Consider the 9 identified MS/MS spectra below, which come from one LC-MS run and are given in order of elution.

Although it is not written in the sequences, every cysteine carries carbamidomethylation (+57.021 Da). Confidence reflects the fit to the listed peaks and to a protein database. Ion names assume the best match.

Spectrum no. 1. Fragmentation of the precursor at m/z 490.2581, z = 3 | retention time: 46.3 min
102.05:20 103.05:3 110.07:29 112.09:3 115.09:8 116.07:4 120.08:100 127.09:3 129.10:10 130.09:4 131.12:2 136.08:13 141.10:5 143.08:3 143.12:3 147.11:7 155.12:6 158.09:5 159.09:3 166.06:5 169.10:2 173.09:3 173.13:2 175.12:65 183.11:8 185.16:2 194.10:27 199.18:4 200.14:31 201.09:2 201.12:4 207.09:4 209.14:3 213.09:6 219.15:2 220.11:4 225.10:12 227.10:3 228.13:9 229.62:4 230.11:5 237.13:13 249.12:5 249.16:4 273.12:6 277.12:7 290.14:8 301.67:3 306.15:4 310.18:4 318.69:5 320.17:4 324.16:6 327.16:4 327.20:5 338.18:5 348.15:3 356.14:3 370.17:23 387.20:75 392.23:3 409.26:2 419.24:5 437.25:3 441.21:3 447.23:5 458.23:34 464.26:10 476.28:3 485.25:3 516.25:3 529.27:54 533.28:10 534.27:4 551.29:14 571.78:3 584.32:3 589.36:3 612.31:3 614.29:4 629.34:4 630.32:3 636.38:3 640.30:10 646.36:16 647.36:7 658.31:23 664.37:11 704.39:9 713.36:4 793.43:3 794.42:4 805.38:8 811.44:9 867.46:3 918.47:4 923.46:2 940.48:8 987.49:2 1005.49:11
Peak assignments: 102.05: Imm-E | 110.07: Imm-H | 112.09: Imm-R-17 | 115.09: internal AA-28 | 120.08: Imm-F | 141.10: internal AP-28 | 143.08: internal AA | 158.09: y1-17 | 169.10: internal AP | 173.09: internal EA-28 | 173.13: internal SL-28 | 175.12: y1 | 183.11: internal SL-18 | 194.10: y3^2+ | 200.14: a2 | 201.09: internal EA | 201.12: internal SL | 207.09: internal HS-18 | 209.14: internal VH-28 | 213.09: internal PD | 225.10: internal HS | 228.13: b2 | 229.62: y4^2+ | 237.13: internal VH | 249.12: internal FE-28 | 273.12: y2-17 | 277.12: internal FE | 290.14: y2 | 306.15: internal VHS-18 | 320.17: internal HSL-18 | 324.16: internal VHS | 327.20: b3 | 338.18: internal HSL | 348.15: internal FEA | 370.17: y3-17 | 387.20: y3 | 437.25: internal LVHS | 441.21: y4-17 | 447.23: b4-17 | 458.23: y4 | 464.26: b4 | 485.25: internal HSLF | 529.27: y5 | 533.28: b5-18 | 534.27: b5-17 | 551.29: b5 | 571.78: y10^2+ | 612.31: y11-18^2+ | 636.38: a6 | 640.30: y6-18 | 646.36: b6-18 | 658.31: y6 | 664.37: b6 | 793.43: b7-18 | 794.42: b7-17 | 805.38: y7 | 811.44: b7 | 918.47: y8 | 923.46: b8-17 | 940.48: b8 | 987.49: y9-18 | 1005.49: y9
Assignment: NLVHSLFEAAPDR
Certainty: high
Residues the ladder does not order: N1-L2

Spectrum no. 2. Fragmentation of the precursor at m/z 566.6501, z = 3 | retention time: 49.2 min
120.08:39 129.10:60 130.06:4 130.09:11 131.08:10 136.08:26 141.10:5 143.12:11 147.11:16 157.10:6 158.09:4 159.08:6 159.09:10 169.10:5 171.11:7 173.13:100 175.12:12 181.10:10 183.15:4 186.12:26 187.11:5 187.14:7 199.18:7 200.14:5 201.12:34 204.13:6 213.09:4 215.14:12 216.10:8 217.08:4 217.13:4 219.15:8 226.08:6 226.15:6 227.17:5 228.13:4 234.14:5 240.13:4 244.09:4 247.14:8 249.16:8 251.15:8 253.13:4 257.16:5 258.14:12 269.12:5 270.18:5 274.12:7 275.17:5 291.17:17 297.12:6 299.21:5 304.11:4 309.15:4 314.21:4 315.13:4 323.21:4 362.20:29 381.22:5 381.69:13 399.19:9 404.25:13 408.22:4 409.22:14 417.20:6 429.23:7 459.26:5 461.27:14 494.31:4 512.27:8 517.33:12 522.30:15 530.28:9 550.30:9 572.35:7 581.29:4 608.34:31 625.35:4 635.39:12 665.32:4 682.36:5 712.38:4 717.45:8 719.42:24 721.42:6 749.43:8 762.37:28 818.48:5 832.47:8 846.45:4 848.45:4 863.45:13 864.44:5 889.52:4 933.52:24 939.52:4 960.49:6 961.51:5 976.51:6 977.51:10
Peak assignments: 120.08: Imm-F | 129.10: y1-18 | 130.09: y1-17 | 131.08: a2 | 147.11: y1 | 159.08: b2 | 257.16: y2-18 | 258.14: y2-17 | 275.17: y2 | 362.20: y3 | 381.22: a4 | 409.22: b4 | 461.27: y4 | 522.30: b5 | 608.34: y5 | 635.39: b6 | 712.38: b13^2+ | 721.42: y6 | 749.43: b7 | 846.45: b8-17 | 960.49: b9-17 | 977.51: b9
Assignment: SALHLLNNNIFVSQK
Certainty: high
Residues the ladder does not order: S1-A2, L3-H4
Looks chimeric with: SLTDSILIGKS (2+, m/z 567.32): 201.12: b2 | 234.14: y2 | 291.17: y3 | 404.25: y4 | 417.20: b4 | 517.33: y5 | 717.45: y7 | 832.47: y8 | 933.52: y9

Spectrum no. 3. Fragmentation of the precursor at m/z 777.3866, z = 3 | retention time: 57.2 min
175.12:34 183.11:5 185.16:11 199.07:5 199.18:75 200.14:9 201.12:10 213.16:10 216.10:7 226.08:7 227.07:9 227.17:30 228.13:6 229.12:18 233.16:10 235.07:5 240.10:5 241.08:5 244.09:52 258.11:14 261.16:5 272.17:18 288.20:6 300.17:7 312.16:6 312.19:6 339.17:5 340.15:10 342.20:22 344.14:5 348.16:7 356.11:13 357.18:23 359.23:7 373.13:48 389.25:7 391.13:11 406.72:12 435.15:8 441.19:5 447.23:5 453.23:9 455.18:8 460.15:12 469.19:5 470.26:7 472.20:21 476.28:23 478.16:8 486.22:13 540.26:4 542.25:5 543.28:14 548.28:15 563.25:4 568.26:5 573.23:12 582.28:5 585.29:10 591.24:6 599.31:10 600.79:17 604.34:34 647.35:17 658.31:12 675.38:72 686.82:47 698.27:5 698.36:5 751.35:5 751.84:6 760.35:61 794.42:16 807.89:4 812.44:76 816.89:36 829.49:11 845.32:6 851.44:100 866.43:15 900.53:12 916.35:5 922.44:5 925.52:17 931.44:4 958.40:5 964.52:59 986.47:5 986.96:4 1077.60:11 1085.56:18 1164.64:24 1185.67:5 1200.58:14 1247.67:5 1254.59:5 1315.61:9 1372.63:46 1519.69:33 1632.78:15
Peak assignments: 175.12: y1 | 185.16: internal VL-28 | 199.18: a2 | 201.12: internal LD-28 | 213.16: internal VL | 216.10: internal QS | 227.17: b2 | 229.12: internal LD | 233.16: internal LF-28 | 240.10: internal QE-18 | 244.09: internal DQ | 258.11: internal QE | 261.16: internal LF | 288.20: y2 | 342.20: b3 | 357.18: internal LDQ | 373.13: internal DQE | 389.25: y3 | 406.72: y7^2+ | 435.15: internal FGDD | 453.23: b4-17 | 470.26: b4 | 472.20: internal DQEV | 476.28: y4 | 486.22: internal LDQE | 543.28: y9^2+ | 582.28: b5-17 | 599.31: b5 | 600.79: y10^2+ | 604.34: y5 | 658.31: y11^2+ | 675.38: y6 | 686.82: y12^2+ | 751.35: y13-18^2+ | 751.84: y13-17^2+ | 760.35: y13^2+ | 807.89: y14-18^2+ | 812.44: y7 | 816.89: y14^2+ | 866.43: y15^2+ | 922.44: y16-17^2+ | 925.52: y8 | 1085.56: y9 | 1200.58: y10 | 1315.61: y11 | 1372.63: y12 | 1519.69: y13 | 1632.78: y14
Assignment: LLDQEVLFGDDCLHAQSTIR
Certainty: high
Residues the ladder does not order: none

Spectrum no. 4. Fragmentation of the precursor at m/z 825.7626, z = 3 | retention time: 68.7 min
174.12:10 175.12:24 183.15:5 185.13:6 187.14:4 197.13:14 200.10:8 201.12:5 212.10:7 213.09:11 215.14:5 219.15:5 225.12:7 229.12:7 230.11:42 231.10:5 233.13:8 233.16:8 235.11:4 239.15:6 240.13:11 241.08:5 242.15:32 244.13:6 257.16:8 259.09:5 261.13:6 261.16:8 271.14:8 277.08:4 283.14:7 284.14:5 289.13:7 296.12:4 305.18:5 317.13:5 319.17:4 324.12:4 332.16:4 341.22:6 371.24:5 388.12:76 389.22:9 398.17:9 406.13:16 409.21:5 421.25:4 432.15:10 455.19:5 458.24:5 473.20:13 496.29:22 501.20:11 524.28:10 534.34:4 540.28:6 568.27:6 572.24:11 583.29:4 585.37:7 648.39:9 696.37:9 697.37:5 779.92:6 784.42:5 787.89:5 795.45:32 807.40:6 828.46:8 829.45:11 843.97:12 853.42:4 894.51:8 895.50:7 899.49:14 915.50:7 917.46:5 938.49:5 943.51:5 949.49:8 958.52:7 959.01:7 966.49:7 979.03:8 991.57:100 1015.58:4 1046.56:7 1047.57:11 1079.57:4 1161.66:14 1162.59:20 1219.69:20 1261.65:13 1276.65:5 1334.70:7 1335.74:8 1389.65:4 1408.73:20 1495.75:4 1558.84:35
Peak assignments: 175.12: y1 | 185.13: internal IA | 197.13: internal PV | 200.10: internal AQ | 231.10: a2 | 233.13: internal M[Oxidation]I-28 | 233.16: internal LF-28 | 241.08: b2-18 | 257.16: y2-17 | 259.09: b2 | 261.13: internal M[Oxidation]I | 261.16: internal LF | 271.14: internal AAQ | 277.08: internal EM[Oxidation] | 283.14: internal PGQ | 332.16: internal M[Oxidation]IA | 388.12: b3-18 | 398.17: internal PGQD | 406.13: b3 | 421.25: y3 | 458.24: internal PVFN | 496.29: y8^2+ | 501.20: b4-18 | 534.34: y4 | 568.27: internal PGQDGL | 572.24: b5-18 | 648.39: y5 | 779.92: y14^2+ | 795.45: y6 | 843.97: y15^2+ | 894.51: y7 | 899.49: y16-17^2+ | 943.51: y17^2+ | 979.03: y18^2+ | 991.57: y8 | 1161.66: y10 | 1558.84: y14
Assignment: EEM[Oxidation]IAAQKPGQDGLPVFNLFVR
Certainty: high
Residues the ladder does not order: A6-Q7, P9-D12, G13-L14, F20-V21

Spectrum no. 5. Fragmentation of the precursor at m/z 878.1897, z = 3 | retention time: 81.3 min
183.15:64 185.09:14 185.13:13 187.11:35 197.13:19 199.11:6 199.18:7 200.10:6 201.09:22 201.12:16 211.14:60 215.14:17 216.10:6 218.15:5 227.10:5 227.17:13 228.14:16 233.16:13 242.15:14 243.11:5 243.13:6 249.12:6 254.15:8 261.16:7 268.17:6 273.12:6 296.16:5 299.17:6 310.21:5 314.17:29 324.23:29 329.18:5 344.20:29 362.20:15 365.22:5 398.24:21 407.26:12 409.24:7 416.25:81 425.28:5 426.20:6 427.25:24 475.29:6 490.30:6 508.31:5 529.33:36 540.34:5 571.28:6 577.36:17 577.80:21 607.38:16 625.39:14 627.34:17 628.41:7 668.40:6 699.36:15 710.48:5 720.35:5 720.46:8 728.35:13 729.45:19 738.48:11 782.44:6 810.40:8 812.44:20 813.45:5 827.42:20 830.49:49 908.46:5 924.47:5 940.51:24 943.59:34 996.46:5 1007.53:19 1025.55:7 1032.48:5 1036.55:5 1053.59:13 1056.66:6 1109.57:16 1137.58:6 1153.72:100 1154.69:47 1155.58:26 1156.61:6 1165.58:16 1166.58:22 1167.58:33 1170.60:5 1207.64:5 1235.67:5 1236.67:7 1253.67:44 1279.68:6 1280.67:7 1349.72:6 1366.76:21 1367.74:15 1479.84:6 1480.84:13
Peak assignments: 183.15: internal IP-28 | 185.13: internal AI | 197.13: internal LT-18 | 199.11: internal PT | 199.18: internal II-28 | 201.09: b2 | 201.12: y2-17 | 211.14: internal IP | 215.14: internal LT | 218.15: y2 | 227.17: internal II | 242.15: internal LQ | 243.11: internal QN | 296.16: b3-18 | 310.21: internal VLP | 314.17: b3 | 324.23: internal LIP | 398.24: y4-18 | 409.24: b4-18 | 416.25: y4 | 425.28: internal PLLT | 427.25: b4 | 529.33: y5 | 540.34: b5 | 577.36: y11^2+ | 577.80: b10^2+ | 625.39: y12-17^2+ | 627.34: b11^2+ | 628.41: y6 | 668.40: b6 | 729.45: y7 | 782.44: b7 | 830.49: y8 | 943.59: y9 | 1025.55: b9 | 1056.66: y10 | 1137.58: b10-17 | 1153.72: y11 | 1235.67: b11-18 | 1236.67: b11-18 13C | 1253.67: b11 | 1349.72: b12-17 | 1366.76: b12 | 1479.84: b13
Assignment: EAIILQNKDEVLIPLLTTVLPTAK
Certainty: high
Residues the ladder does not order: E1-A2, K8-D9, P21-T22, A23-K24

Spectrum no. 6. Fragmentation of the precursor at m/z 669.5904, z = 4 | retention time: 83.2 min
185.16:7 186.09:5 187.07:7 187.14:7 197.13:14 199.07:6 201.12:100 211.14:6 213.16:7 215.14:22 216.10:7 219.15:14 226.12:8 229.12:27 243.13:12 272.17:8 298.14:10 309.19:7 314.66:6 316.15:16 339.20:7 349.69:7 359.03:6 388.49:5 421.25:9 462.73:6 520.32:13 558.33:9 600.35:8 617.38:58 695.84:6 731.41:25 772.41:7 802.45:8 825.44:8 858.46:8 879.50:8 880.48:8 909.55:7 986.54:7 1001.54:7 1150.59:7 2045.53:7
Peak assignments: 186.09: internal NA | 187.07: internal EG | 197.13: internal PV | 201.12: a2 | 215.14: internal LE-28 | 216.10: internal TN | 229.12: b2 | 243.13: internal LE | 309.19: y5^2+ | 421.25: y3 | 520.32: y4 | 600.35: y5-17 | 617.38: y5 | 731.41: y6 | 802.45: y7 | 1150.59: y21-18^2+
Assignment: DLEGAQTMIDKIIDDTNANPVFVR
Certainty: fairly high
Residues the ladder does not order: D1-L2, E3-N17, F22-R24

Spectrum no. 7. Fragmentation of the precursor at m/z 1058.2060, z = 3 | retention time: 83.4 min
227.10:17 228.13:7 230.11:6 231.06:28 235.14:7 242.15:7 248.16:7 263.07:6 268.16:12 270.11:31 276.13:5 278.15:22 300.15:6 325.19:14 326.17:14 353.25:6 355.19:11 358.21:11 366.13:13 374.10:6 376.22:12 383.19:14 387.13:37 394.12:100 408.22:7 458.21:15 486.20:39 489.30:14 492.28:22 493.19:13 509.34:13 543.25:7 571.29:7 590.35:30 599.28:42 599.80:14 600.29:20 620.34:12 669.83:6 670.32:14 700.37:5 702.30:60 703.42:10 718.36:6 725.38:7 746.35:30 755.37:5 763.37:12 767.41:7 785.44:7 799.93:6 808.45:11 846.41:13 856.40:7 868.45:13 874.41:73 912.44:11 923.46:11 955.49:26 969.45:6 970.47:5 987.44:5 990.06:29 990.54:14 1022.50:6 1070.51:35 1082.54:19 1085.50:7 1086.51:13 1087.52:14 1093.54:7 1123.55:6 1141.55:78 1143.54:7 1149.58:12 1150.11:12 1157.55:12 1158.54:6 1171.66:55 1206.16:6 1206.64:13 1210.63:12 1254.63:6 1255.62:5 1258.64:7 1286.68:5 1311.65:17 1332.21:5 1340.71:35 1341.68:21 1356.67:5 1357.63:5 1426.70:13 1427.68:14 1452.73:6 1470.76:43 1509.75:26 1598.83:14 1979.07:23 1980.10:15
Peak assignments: 231.06: b2 | 248.16: y2 | 268.16: internal PLG | 270.11: internal PGD | 326.17: internal DPL | 358.21: y3-18 | 366.13: a3 | 376.22: y3 | 383.19: internal PGDL | 394.12: b3 | 489.30: y4 | 493.19: b4 | 509.34: internal PLGLK | 590.35: y5 | 703.42: y6 | 799.93: y14^2+ | 990.06: y18^2+ | 1171.66: y10 | 1206.16: y22^2+ | 1286.68: y11 | 1340.71: y25^2+ | 1356.67: y12-17 | 1452.73: y13-18 | 1470.76: y13 | 1979.07: y18
Assignment: DDYVPGDLGFDPLGLKPSDPEELITLQTK
Certainty: high
Residues the ladder does not order: P5-D7, L8-D11, P12-L15, P17-S18, P20-L23, T28-K29

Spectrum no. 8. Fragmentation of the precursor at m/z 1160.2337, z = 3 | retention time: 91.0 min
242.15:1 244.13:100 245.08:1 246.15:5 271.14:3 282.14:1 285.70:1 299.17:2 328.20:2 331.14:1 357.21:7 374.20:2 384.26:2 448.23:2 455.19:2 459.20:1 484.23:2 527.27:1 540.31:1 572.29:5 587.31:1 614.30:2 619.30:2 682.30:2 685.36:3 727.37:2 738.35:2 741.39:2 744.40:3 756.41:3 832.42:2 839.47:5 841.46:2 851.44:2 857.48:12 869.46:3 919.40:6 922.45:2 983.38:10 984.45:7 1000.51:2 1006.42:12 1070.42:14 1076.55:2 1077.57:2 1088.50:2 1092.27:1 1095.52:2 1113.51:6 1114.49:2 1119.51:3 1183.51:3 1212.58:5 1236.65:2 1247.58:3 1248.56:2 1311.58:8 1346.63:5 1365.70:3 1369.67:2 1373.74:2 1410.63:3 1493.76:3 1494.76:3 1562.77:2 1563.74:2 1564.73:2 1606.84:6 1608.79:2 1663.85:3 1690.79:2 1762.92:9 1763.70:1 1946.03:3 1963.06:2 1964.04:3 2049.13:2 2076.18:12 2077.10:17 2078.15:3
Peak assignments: 242.15: b2 | 246.15: y2 | 282.14: b3-17 | 299.17: b3 | 448.23: y4 | 540.31: b6 | 682.30: y6 | 727.37: b8-17 | 744.40: b8 | 839.47: b9-18 | 857.48: b9 | 983.38: y9 | 1006.42: y10-64 | 1070.42: y10 | 1119.51: y11-64 | 1183.51: y11 | 1311.58: y12 | 1346.63: y13-64 | 1410.63: y13
Assignment: IQGIGAGFIPGNADTSLLDEVVQISGEDSM[Oxidation]AMAR
Certainty: fairly high
Other contenders: IQGIGAGFIPGNADTSLLDEVVQISGEDSMAM[Oxidation]AR, very low
Too few site-determining ions to place the modification firmly.
Residues the ladder does not order: I1-Q2, I4-A6, G7-F8, P10-V21, G26-D28, S29-M30, A31-M32, A33-R34
Looks chimeric with: AAQMGILALMVHEQLGVSLLPQ (2+, m/z 1160.14): 244.13: y2 | 271.14: b3 | 357.21: y3 | 459.20: b5 | 572.29: b6 | 756.41: b8 | 1236.65: b12 | 1365.70: b13 | 1606.84: b15 | 1663.85: b16 | 1762.92: b17

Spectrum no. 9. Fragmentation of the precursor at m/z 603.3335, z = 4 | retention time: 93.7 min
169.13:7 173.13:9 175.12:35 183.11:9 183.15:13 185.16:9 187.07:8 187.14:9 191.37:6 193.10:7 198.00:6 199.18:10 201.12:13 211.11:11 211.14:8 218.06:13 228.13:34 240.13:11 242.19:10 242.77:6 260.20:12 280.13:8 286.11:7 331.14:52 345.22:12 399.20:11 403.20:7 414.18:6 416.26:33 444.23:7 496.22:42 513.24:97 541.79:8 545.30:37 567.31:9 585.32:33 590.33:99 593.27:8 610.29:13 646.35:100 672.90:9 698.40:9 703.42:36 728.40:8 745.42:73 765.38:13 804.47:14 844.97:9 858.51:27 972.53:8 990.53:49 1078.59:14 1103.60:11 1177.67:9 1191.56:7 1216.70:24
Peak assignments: 183.15: internal PL-28 | 187.07: internal GE | 187.14: y3^2+ | 211.11: b2-17 | 211.14: internal PL | 218.06: internal GC | 228.13: b2 | 242.19: y2-18 | 260.20: y2 | 286.11: internal GNN | 331.14: internal IGC | 399.20: b4 | 444.23: internal IGCL | 496.22: b5-17 | 513.24: b5 | 590.33: y5 | 593.27: b6-17 | 610.29: b6 | 672.90: y12^2+ | 703.42: y6 | 728.40: y20^3+ | 804.47: y7 | 990.53: y9 | 1216.70: y11
Assignment: VQGNNPLDDLKLLGETIGCLIK
Certainty: high
Residues the ladder does not order: V1-Q2, G3-N4, L7-L10, G14-E15, G18-C19, I21-K22

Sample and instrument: The sample was taken from Phaeodactylum tricornutum. Recorded for this sample: material: cells. Digestion enzyme: trypsin. Mass spectrometer used: Q Exactive Plus.